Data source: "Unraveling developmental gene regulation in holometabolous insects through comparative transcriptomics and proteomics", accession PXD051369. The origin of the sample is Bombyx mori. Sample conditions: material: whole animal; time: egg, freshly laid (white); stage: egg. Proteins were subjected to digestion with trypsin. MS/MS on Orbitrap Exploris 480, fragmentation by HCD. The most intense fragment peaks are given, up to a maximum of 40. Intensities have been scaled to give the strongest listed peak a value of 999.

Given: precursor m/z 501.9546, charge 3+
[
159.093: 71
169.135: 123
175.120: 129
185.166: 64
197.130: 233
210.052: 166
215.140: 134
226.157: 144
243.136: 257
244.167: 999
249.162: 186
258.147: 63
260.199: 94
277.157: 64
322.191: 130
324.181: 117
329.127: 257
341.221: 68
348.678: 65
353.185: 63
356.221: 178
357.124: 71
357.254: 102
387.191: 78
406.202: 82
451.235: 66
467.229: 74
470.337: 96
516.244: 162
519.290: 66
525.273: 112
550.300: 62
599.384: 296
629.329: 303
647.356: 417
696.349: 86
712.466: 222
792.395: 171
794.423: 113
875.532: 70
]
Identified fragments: 244.17 is y2, 629.33 is b6, 599.38 is y5, 712.47 is y6, 356.22 is int(IEL), 792.40 is b7, 516.24 is b5, 226.16 is y2-H2O, 357.25 is y3, 470.34 is y4, 406.20 is int(YIE), 387.19 is int(SEGL), 875.53 is y7
Potential peptides: {"NKSEGLYIELLPK": "99%"}
PTMs: none
Theoretical neutral mass: 1502.8344 Da
Matched intensity: 46%
Bonds covered: 7 of 12
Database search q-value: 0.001
Observed mass: 1502.842 Da